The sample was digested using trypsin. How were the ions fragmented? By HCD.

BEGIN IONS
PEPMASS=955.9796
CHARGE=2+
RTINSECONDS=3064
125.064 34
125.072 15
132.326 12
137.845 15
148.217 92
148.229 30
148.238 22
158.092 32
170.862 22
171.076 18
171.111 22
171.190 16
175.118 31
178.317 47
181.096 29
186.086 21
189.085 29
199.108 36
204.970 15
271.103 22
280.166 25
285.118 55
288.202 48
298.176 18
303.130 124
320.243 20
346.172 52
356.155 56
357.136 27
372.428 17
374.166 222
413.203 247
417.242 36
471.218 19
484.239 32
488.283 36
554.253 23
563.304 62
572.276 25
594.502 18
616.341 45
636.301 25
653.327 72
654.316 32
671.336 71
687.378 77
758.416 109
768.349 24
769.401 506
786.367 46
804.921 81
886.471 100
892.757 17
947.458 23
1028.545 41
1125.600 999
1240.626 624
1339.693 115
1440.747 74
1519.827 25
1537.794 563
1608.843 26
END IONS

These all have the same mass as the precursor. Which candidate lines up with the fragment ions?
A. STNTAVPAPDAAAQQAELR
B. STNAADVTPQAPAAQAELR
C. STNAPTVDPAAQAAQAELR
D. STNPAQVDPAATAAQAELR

Option C. Matched ions (b and y): 12 for A, 14 for B, 24 for C and 13 for D.

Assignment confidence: 0.99
Fragment ions:
158.092 y_1-NH3
171.076 b_2-H2O
171.111 int(PT-CO)
175.118 y_1
181.096 int(PT-H2O)
186.086 int(NA)
189.085 b_2
199.108 int(PT)
280.166 int(PTV-H2O)
285.118 b_3-H2O
288.202 y_2
298.176 int(PTV)
303.130 b_3
346.172 a_4
356.155 b_4-H2O
357.136 b_4-NH3
374.166 b_4
413.203 int(PTVD)
417.242 y_3
471.218 b_5
488.283 y_4
554.253 b_6-H2O
563.304 y_11^2+
616.341 y_5
653.327 b_7-H2O
654.316 b_7-NH3
671.336 b_7
687.378 y_6
758.416 y_7
768.349 b_8-H2O
769.401 y_15^2+
786.367 b_8
804.921 y_16^2+
886.471 y_8
947.458 parent-NH3^2+
1028.545 y_10
1125.600 y_11
1240.626 y_12
1339.693 y_13
1440.747 y_14
1537.794 y_15
1608.843 y_16